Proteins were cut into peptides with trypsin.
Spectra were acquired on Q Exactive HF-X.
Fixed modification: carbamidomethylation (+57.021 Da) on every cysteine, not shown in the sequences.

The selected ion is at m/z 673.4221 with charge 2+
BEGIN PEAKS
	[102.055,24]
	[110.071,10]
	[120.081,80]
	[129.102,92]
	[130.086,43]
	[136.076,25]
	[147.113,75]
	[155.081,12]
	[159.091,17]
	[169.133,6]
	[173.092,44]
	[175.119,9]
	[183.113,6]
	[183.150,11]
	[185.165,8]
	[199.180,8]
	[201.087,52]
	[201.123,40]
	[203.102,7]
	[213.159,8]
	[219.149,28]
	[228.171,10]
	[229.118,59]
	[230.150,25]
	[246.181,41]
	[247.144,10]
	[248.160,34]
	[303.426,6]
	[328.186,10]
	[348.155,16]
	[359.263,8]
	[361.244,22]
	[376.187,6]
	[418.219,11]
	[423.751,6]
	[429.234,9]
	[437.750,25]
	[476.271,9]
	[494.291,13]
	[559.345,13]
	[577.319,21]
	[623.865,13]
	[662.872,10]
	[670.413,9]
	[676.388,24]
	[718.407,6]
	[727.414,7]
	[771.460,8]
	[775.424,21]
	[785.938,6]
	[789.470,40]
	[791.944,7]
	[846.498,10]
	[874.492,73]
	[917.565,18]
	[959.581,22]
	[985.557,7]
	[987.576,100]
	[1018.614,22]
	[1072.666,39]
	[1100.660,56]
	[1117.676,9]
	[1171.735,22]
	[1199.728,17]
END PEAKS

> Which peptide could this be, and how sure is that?
FNRPFLVLIVK (near certain)

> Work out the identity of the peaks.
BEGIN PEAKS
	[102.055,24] [?]
	[110.071,10] [?]
	[120.081,80] [F immonium]
	[129.102,92] [y1-H2O]
	[130.086,43] [y1-NH3]
	[136.076,25] [?]
	[147.113,75] [y1]
	[155.081,12] [?]
	[159.091,17] [?]
	[169.133,6] [?]
	[173.092,44] [?]
	[175.119,9] [?]
	[183.113,6] [?]
	[183.150,11] [?]
	[185.165,8] [?]
	[199.180,8] [?]
	[201.087,52] [?]
	[201.123,40] [?]
	[203.102,7] [?]
	[213.159,8] [?]
	[219.149,28] [?]
	[228.171,10] [y2-H2O]
	[229.118,59] [?]
	[230.150,25] [?]
	[246.181,41] [y2]
	[247.144,10] [?]
	[248.160,34] [?]
	[303.426,6] [?]
	[328.186,10] [?]
	[348.155,16] [?]
	[359.263,8] [y3]
	[361.244,22] [?]
	[376.187,6] [?]
	[418.219,11] [b3]
	[423.751,6] [?]
	[429.234,9] [b7-NH3^2]
	[437.750,25] [b7^2]
	[476.271,9] [?]
	[494.291,13] [b8^2]
	[559.345,13] [?]
	[577.319,21] [?]
	[623.865,13] [?]
	[662.872,10] [?]
	[670.413,9] [?]
	[676.388,24] [?]
	[718.407,6] [?]
	[727.414,7] [?]
	[771.460,8] [?]
	[775.424,21] [b6]
	[785.938,6] [?]
	[789.470,40] [?]
	[791.944,7] [?]
	[846.498,10] [a7]
	[874.492,73] [b7]
	[917.565,18] [?]
	[959.581,22] [a8]
	[985.557,7] [?]
	[987.576,100] [b8]
	[1018.614,22] [?]
	[1072.666,39] [a9]
	[1100.660,56] [b9]
	[1117.676,9] [?]
	[1171.735,22] [a10]
	[1199.728,17] [b10]
END PEAKS

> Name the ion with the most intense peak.
The ion at m/z 987.576 is b8, corresponding to the first 8 residues (FNRPFLVL), charge 1+.

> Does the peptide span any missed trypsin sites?
None were missed.

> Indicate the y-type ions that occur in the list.
y1, y2 and y3.

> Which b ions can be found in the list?
b3, b6, b7, b8, b9 and b10.